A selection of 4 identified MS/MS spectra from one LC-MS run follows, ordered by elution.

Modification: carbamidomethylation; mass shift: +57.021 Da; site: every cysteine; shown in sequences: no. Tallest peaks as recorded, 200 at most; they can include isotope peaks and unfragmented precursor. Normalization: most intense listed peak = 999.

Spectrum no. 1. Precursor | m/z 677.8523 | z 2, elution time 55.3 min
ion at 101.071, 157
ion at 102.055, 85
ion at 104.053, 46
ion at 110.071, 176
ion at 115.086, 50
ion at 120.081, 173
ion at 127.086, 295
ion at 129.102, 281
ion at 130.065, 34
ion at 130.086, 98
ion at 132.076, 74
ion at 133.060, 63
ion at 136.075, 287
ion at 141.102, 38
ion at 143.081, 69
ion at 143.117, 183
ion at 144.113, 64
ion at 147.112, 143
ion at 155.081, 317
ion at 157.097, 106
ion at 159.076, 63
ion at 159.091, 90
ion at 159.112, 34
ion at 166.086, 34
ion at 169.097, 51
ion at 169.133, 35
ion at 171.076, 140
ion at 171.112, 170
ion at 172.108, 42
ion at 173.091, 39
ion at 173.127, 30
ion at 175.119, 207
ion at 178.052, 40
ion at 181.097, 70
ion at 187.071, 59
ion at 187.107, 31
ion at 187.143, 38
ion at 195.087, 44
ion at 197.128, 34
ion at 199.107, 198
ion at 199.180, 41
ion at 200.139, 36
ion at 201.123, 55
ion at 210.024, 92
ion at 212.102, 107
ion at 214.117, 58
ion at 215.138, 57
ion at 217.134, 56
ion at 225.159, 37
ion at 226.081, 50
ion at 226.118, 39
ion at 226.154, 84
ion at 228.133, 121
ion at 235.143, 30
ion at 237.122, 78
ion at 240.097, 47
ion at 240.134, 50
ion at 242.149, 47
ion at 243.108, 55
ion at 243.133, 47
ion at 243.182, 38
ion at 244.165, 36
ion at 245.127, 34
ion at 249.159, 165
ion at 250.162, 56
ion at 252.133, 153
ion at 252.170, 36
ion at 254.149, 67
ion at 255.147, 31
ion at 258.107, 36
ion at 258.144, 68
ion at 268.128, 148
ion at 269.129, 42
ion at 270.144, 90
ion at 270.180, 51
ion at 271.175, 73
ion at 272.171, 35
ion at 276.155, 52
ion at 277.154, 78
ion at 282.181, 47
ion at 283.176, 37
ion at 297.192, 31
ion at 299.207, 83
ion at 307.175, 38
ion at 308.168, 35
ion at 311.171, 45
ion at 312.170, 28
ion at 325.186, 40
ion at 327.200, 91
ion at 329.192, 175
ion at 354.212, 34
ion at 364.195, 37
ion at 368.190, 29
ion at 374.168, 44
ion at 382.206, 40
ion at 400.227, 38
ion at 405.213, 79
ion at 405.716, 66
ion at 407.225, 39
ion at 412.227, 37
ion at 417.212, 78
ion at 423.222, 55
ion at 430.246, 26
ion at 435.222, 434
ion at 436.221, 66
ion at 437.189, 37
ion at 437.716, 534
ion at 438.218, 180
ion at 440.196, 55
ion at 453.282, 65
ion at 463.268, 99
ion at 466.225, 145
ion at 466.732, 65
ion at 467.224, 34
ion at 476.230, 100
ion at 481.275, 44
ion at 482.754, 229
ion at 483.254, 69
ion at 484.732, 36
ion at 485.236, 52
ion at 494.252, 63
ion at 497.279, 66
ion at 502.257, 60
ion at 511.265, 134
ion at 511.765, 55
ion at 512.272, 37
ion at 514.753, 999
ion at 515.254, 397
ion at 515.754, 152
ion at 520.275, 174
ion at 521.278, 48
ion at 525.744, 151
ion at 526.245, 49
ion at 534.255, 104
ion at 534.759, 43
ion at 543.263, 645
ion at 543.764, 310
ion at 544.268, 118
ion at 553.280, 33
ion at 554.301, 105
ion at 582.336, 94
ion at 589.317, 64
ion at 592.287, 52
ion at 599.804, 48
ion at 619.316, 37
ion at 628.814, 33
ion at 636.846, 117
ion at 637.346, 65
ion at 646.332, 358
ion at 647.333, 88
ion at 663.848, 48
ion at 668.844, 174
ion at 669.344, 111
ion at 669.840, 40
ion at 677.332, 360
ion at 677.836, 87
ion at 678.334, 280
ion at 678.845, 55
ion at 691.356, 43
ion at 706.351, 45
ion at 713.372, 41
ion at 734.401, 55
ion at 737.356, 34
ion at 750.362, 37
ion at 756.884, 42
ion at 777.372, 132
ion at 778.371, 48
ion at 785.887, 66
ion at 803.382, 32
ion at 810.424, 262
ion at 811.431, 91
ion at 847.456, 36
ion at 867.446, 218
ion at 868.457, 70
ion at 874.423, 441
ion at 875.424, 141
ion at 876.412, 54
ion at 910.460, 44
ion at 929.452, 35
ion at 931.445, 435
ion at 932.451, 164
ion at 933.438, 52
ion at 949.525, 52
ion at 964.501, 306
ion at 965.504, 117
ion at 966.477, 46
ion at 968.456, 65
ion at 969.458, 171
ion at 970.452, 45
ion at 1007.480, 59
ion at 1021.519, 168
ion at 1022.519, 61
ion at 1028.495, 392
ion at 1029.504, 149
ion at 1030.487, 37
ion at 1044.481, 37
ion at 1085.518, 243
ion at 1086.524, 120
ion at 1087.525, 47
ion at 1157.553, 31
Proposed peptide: VGLGPGPMGLM[Oxidation]GPR, high
Peak identities: [(104.05, "imm. M"), (129.10, "a2"), (157.10, "b2"), (175.12, "y1"), (212.10, "internal GPG"), (228.13, "internal GLG"), (252.13, "internal PGP"), (252.17, "b3-18"), (255.15, "y2-17"), (270.18, "b3"), (272.17, "y2"), (299.21, "a4"), (325.19, "internal GLGP"), (327.20, "b4"), (329.19, "y3"), (405.72, "y8-64(2+)"), (412.23, "y4-64"), (437.72, "y8(2+)"), (438.22, "y8(2+) M+1"), (440.20, "internal PGPMG"), (453.28, "a6"), (463.27, "b6-18"), (466.23, "y9(2+)"), (476.23, "y4"), (481.28, "b6"), (482.75, "y10-64(2+)"), (483.25, "y10-64(2+) M+1"), (511.27, "y11-64(2+)"), (511.77, "y11-64(2+) M+1"), (514.75, "y10(2+)"), (515.25, "y10(2+) M+1"), (515.75, "y10(2+) M+2"), (543.26, "y11(2+)"), (543.76, "y11(2+) M+1"), (544.27, "y11(2+) M+2"), (553.28, "internal PGPMGL"), (582.34, "y6-64"), (589.32, "y5"), (599.80, "y12(2+)"), (646.33, "y6"), (647.33, "y6 M+1"), (668.84, "prec-18(2+)"), (669.34, "prec-18(2+) M+1"), (669.84, "prec-18(2+) M+2"), (691.36, "b8-18"), (713.37, "y7-64"), (777.37, "y7"), (778.37, "y7 M+1"), (810.42, "y8-64"), (811.43, "y8-64 M+1"), (867.45, "y9-64"), (868.46, "y9-64 M+1"), (874.42, "y8"), (875.42, "y8 M+1"), (931.45, "y9"), (932.45, "y9 M+1"), (964.50, "y10-64"), (965.50, "y10-64 M+1"), (1021.52, "y11-64"), (1022.52, "y11-64 M+1"), (1028.50, "y10"), (1029.50, "y10 M+1"), (1085.52, "y11"), (1086.52, "y11 M+1"), (1087.53, "y11 M+2")]

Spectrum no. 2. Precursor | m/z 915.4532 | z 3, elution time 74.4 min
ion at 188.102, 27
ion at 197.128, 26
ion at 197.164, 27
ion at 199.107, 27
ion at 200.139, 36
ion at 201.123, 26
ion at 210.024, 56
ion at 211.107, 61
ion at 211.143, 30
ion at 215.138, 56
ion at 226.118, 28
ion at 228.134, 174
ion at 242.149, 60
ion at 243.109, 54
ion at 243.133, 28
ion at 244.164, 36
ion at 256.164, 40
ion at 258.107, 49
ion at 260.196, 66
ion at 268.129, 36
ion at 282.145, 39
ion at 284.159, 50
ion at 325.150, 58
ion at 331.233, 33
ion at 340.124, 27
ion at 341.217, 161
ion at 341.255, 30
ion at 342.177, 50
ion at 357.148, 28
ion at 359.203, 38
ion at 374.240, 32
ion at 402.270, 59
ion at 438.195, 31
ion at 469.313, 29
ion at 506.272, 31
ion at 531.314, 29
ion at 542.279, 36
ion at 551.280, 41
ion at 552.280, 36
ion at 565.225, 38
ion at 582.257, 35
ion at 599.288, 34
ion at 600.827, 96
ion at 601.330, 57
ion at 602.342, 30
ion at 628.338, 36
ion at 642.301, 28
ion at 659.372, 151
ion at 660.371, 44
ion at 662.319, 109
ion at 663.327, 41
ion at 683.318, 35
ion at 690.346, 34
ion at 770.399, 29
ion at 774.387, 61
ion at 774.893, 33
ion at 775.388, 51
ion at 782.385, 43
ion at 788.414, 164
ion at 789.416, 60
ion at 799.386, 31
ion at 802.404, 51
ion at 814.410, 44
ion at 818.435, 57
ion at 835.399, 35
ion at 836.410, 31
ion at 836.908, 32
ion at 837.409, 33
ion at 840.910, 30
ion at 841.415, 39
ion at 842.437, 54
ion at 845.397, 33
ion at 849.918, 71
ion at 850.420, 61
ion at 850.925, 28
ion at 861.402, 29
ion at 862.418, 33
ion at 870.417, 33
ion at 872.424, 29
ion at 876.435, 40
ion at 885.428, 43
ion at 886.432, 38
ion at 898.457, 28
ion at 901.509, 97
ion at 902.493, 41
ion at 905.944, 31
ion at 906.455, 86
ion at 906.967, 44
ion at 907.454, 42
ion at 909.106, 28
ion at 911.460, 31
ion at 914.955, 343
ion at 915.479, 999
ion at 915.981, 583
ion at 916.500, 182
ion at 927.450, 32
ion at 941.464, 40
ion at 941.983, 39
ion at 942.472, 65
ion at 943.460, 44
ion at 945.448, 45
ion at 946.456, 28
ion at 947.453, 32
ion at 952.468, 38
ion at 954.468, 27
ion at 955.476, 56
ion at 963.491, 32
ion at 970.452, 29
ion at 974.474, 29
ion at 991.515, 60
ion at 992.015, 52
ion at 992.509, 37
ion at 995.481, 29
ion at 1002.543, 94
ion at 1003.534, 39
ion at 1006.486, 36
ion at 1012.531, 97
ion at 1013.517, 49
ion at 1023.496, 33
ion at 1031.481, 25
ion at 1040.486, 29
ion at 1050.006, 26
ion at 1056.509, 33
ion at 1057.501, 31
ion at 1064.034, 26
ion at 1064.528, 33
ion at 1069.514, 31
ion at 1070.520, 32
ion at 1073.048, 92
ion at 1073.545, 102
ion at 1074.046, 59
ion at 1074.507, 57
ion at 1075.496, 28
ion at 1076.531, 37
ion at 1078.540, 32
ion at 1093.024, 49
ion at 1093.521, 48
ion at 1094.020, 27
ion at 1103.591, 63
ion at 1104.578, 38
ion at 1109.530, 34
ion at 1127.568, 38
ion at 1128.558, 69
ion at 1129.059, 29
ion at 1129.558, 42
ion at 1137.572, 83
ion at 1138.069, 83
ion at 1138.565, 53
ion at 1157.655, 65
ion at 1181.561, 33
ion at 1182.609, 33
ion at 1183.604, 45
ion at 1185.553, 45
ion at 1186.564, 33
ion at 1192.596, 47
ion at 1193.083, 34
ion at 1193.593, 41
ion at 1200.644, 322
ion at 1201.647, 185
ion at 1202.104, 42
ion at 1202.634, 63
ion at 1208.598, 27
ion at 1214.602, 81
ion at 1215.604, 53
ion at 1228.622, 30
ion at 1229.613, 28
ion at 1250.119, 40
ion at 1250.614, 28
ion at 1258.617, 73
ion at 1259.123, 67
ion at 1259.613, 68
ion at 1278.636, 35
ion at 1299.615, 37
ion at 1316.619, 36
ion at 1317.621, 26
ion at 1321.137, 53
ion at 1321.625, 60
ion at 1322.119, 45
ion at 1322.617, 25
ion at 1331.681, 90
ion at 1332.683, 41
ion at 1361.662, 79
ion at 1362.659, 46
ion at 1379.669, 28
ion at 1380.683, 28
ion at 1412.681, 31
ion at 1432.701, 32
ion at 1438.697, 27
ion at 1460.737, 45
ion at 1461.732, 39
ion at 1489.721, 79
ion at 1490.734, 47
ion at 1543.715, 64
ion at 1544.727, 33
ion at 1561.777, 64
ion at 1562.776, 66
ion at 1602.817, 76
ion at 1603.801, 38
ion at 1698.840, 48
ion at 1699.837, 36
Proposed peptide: LNNQEYVLAHTEMPTTLEGAEAAIK as its M+1 isotope, fairly high
Peak identities: [(197.13, "internal TL-18"), (199.11, "internal PT"), (200.14, "a2"), (211.11, "b2-17"), (215.14, "internal TL"), (228.13, "b2"), (243.11, "internal NQ"), (243.13, "internal LE"), (256.16, "internal AAI"), (258.11, "internal QE"), (260.20, "y2"), (325.15, "b3-17"), (331.23, "y3"), (342.18, "b3"), (402.27, "y4"), (531.31, "y5"), (542.28, "internal PTTLE"), (582.26, "b5-17"), (600.83, "y12(2+)"), (601.33, "y12(2+) M+1"), (659.37, "y7"), (660.37, "y7 M+1"), (770.40, "y8-18"), (788.41, "y8"), (789.42, "y8 M+1"), (840.91, "y16-18(2+)"), (841.42, "y16-17(2+)"), (849.92, "y16(2+)"), (850.42, "y16(2+) M+1"), (850.93, "y16(2+) M+2"), (861.40, "b7"), (876.44, "y17-18(2+)"), (941.98, "y18(2+)"), (991.52, "y19(2+)"), (992.02, "y19(2+) M+1"), (992.51, "y19(2+) M+2"), (1002.54, "y10"), (1064.03, "y20-18(2+)"), (1064.53, "y20-18(2+) M+1"), (1073.05, "y20(2+)"), (1073.55, "y20(2+) M+1"), (1074.05, "y20(2+) M+2"), (1103.59, "y11"), (1128.56, "y21-18(2+)"), (1129.06, "y21-18(2+) M+1"), (1129.56, "y21-18(2+) M+2"), (1137.57, "y21(2+)"), (1138.07, "y21(2+) M+1"), (1138.57, "y21(2+) M+2"), (1192.60, "y22-18(2+)"), (1193.08, "y22-17(2+)"), (1193.59, "y22-17(2+) M+1"), (1200.64, "y12"), (1201.65, "y12 M+1"), (1250.12, "y23-17(2+)"), (1250.61, "y23-17(2+) M+1"), (1258.62, "y23(2+)"), (1259.12, "y23(2+) M+1"), (1331.68, "y13"), (1332.68, "y13 M+1"), (1412.68, "b12"), (1460.74, "y14"), (1461.73, "y14 M+1"), (1543.72, "b13"), (1544.73, "b13 M+1"), (1561.78, "y15"), (1562.78, "y15 M+1"), (1698.84, "y16"), (1699.84, "y16 M+1")]

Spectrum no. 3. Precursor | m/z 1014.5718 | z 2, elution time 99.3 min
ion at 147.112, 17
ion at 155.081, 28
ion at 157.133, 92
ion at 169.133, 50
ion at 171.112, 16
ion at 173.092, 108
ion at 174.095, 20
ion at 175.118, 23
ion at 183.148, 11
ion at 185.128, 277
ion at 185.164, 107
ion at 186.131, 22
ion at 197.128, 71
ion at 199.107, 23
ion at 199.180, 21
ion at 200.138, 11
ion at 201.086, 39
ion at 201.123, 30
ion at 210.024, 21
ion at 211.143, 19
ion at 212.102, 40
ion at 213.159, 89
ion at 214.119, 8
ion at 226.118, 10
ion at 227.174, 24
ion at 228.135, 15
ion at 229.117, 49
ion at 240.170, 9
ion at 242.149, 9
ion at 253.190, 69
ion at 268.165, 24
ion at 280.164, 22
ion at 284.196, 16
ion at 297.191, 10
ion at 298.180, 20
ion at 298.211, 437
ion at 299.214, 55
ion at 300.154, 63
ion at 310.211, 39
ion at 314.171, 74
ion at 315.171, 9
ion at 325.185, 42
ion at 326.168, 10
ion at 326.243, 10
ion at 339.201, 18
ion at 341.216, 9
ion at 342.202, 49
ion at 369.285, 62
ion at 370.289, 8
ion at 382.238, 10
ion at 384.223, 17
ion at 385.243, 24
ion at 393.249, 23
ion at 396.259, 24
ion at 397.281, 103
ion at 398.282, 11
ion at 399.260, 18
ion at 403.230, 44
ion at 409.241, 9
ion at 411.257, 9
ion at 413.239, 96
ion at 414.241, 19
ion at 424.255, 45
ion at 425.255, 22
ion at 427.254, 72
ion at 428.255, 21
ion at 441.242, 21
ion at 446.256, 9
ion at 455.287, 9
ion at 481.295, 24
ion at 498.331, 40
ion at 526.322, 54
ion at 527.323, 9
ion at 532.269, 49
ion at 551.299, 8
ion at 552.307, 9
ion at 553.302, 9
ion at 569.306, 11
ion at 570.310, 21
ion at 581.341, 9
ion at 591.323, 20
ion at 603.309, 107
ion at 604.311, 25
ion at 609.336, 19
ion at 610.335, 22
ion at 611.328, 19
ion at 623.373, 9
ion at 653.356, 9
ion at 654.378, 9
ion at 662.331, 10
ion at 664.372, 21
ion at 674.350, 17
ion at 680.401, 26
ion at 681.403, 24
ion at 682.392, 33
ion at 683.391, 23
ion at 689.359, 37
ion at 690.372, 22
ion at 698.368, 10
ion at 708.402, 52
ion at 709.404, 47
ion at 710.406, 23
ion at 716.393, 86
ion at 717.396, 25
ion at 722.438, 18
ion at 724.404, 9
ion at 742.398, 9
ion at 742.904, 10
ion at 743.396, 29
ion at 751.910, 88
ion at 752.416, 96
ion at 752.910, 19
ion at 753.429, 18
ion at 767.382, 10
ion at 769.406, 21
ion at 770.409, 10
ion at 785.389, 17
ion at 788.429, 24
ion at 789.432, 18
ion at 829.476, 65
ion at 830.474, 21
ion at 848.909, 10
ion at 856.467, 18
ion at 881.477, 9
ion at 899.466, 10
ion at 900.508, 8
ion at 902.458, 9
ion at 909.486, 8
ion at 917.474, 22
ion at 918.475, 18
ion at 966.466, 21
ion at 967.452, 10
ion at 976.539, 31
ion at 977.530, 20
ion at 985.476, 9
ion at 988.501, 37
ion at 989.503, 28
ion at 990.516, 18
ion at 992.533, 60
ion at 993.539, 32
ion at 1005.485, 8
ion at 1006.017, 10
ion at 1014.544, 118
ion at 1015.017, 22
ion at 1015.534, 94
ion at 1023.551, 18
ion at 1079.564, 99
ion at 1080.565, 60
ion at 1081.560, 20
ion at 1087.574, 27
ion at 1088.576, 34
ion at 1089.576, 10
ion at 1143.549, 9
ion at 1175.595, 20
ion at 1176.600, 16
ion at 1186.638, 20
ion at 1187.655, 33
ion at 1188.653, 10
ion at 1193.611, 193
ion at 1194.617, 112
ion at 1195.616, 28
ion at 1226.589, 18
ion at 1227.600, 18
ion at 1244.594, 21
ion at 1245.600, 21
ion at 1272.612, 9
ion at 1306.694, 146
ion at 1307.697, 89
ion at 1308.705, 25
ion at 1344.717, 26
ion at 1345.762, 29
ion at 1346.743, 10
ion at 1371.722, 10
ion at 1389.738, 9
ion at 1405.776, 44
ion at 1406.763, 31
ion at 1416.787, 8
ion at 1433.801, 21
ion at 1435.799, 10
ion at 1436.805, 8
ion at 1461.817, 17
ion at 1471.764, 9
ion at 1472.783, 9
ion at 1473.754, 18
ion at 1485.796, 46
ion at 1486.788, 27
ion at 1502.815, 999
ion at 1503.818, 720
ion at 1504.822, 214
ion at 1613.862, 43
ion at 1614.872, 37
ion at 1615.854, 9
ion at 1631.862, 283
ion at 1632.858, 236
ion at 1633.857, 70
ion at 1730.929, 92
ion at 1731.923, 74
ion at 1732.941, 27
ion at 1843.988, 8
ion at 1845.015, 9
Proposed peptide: ALLVEPVINSYLLAERDL, high
Peak identities: [(157.13, "a2"), (169.13, "internal PV-28"), (173.09, "internal AE-28"), (174.10, "internal AE-28 M+1"), (185.13, "b2"), (185.16, "internal LV-28"), (186.13, "b2 M+1"), (197.13, "internal PV"), (199.18, "internal LL-28"), (200.14, "internal IN-28"), (201.09, "internal AE"), (213.16, "internal LV"), (227.17, "internal LL"), (228.14, "internal IN"), (229.12, "y2-18"), (298.21, "b3"), (299.21, "b3 M+1"), (310.21, "internal PVI"), (314.17, "internal LAE"), (315.17, "internal LAE M+1"), (326.17, "internal VEP"), (326.24, "internal LLV"), (342.20, "internal LVE"), (369.29, "a4"), (370.29, "a4 M+1"), (397.28, "b4"), (398.28, "b4 M+1"), (403.23, "y3"), (424.26, "internal PVIN"), (425.26, "internal PVIN M+1"), (427.25, "internal LLAE"), (428.26, "internal LLAE M+1"), (455.29, "internal LLVE"), (526.32, "b5"), (527.32, "b5 M+1"), (532.27, "y4"), (603.31, "y5"), (604.31, "y5 M+1"), (623.37, "b6"), (674.35, "internal PVINSY"), (716.39, "y6"), (717.40, "y6 M+1"), (722.44, "b7"), (742.90, "y13-18(2+)"), (743.40, "y13-17(2+)"), (751.91, "y13(2+)"), (752.42, "y13(2+) M+1"), (829.48, "y7"), (830.47, "y7 M+1"), (992.53, "y8"), (993.54, "y8 M+1"), (1079.56, "y9"), (1080.57, "y9 M+1"), (1081.56, "y9 M+2"), (1175.60, "y10-18"), (1176.60, "y10-18 M+1"), (1193.61, "y10"), (1194.62, "y10 M+1"), (1195.62, "y10 M+2"), (1306.69, "y11"), (1307.70, "y11 M+1"), (1308.71, "y11 M+2"), (1405.78, "y12"), (1485.80, "y13-17"), (1486.79, "y13-17 M+1"), (1502.82, "y13"), (1503.82, "y13 M+1"), (1504.82, "y13 M+2"), (1613.86, "y14-18"), (1614.87, "y14-18 M+1"), (1631.86, "y14"), (1632.86, "y14 M+1"), (1633.86, "y14 M+2"), (1730.93, "y15"), (1731.92, "y15 M+1"), (1732.94, "y15 M+2"), (1843.99, "y16")]

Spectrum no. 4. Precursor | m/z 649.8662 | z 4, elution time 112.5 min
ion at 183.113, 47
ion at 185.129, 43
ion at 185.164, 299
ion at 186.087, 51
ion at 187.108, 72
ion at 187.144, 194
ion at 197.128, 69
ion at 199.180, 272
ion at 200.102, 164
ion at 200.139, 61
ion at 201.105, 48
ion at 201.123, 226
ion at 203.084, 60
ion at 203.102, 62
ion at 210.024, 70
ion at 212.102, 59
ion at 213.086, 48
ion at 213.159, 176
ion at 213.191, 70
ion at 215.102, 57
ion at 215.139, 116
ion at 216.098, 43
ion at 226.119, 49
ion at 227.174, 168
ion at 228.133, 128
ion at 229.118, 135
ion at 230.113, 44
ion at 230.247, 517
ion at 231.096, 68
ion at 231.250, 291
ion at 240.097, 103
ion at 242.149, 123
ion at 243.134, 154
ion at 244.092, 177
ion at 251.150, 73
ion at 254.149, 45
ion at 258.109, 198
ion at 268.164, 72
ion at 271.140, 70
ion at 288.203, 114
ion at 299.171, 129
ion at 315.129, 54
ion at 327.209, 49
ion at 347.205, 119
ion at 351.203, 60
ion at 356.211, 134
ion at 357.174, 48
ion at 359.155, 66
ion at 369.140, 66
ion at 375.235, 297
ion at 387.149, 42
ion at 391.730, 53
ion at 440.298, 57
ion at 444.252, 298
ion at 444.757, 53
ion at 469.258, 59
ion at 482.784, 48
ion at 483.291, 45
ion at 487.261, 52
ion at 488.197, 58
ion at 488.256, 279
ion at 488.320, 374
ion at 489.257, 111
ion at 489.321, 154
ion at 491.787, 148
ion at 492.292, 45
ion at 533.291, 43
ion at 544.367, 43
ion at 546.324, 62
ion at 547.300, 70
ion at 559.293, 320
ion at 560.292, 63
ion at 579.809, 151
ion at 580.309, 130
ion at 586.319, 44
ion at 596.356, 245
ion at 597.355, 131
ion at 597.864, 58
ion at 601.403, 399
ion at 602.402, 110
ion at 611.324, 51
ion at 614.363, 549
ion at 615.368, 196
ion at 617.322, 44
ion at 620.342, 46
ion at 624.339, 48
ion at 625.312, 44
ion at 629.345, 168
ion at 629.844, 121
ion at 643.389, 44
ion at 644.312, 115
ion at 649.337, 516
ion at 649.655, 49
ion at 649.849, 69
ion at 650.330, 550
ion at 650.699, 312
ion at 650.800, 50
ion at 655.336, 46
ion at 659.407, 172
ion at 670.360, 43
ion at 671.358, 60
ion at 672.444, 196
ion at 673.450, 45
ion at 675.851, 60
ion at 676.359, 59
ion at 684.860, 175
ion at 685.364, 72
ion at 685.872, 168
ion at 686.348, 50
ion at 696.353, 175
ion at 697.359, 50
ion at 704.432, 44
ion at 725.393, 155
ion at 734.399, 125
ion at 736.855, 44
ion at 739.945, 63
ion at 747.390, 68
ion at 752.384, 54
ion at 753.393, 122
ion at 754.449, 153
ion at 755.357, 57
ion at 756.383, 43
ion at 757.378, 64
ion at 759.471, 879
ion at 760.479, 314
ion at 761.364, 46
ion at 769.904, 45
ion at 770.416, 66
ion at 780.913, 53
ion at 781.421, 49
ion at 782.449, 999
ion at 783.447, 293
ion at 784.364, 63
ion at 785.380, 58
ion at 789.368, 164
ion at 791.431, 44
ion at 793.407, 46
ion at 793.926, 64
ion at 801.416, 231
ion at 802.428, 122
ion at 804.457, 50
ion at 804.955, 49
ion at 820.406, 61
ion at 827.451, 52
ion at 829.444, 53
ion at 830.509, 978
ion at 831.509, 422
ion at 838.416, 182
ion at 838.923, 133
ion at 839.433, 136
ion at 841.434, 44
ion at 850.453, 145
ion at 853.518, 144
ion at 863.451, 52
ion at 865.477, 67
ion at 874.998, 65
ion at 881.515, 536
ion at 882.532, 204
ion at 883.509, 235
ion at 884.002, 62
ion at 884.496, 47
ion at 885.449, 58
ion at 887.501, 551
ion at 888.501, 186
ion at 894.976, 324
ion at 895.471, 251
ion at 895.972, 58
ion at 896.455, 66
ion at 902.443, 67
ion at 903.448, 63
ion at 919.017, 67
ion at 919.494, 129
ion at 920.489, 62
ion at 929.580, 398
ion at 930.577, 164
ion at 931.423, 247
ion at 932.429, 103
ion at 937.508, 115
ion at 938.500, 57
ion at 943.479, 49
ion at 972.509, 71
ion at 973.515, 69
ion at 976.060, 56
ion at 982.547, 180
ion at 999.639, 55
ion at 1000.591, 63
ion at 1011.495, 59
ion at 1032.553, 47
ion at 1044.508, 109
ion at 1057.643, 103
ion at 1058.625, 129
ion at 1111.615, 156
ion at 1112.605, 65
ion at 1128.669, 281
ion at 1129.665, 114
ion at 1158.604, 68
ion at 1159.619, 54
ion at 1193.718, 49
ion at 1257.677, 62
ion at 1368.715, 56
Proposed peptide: RAVLSSPAVTEQEVAQVASAILSLR as its M+1 isotope, fairly high
Peak identities: [(183.11, "internal LS-18"), (185.13, "internal AI"), (185.16, "internal VL-28"), (199.18, "internal IL-28"), (200.10, "internal AQ"), (200.14, "internal QV-28"), (201.11, "internal AQ M+1"), (201.12, "internal LS"), (203.10, "internal TE-28"), (212.10, "internal ASA-18"), (213.09, "internal TE-18"), (213.16, "internal VL"), (227.17, "internal IL"), (228.13, "internal QV"), (229.12, "internal EV"), (230.11, "internal ASA"), (231.10, "internal TE"), (240.10, "internal EQ-18"), (258.11, "internal EQ"), (268.16, "internal PAV"), (288.20, "y2"), (299.17, "b6-17(2+)"), (327.21, "b3"), (347.21, "b7-18(2+)"), (356.21, "b7(2+)"), (357.17, "internal QEV"), (359.16, "internal TEQ"), (369.14, "internal EQE-18"), (375.24, "y3"), (387.15, "internal EQE"), (391.73, "b8(2+)"), (440.30, "b4"), (482.78, "b10-18(2+)"), (488.20, "internal TEQE"), (488.32, "y4"), (489.32, "y4 M+1"), (491.79, "b10(2+)"), (492.29, "b10(2+) M+1"), (547.30, "b11-18(2+)"), (596.36, "b6-18"), (597.36, "b6-18 M+1"), (601.40, "y5"), (602.40, "y5 M+1"), (611.32, "b12-18(2+)"), (614.36, "b6"), (615.37, "b6 M+1"), (620.34, "b12(2+)"), (672.44, "y6"), (673.45, "y6 M+1"), (675.85, "b13-18(2+)"), (676.36, "b13-18(2+) M+1"), (684.86, "b13(2+)"), (685.36, "b13(2+) M+1"), (725.39, "b14-18(2+)"), (734.40, "b14(2+)"), (759.47, "y7"), (760.48, "y7 M+1"), (769.90, "b15(2+)"), (782.45, "b8"), (783.45, "b8 M+1"), (830.51, "y8"), (831.51, "y8 M+1"), (881.52, "b9"), (929.58, "y9"), (930.58, "y9 M+1"), (982.55, "y19-18(2+)"), (1057.64, "y10"), (1111.62, "b11"), (1128.67, "y11"), (1129.67, "y11 M+1"), (1368.72, "b13")]

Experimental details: The sample derives from Homo sapiens. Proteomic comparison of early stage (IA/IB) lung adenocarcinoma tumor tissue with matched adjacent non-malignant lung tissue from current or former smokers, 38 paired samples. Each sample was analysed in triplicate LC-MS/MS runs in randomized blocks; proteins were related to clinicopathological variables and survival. Experimental condition: material: lung tissue; clinical group: adjacent non-malignant lung tissue; method: nanoLC-MS/MS, Q Exactive Plus, data-dependent, label-free. Peptides were fragmented with HCD.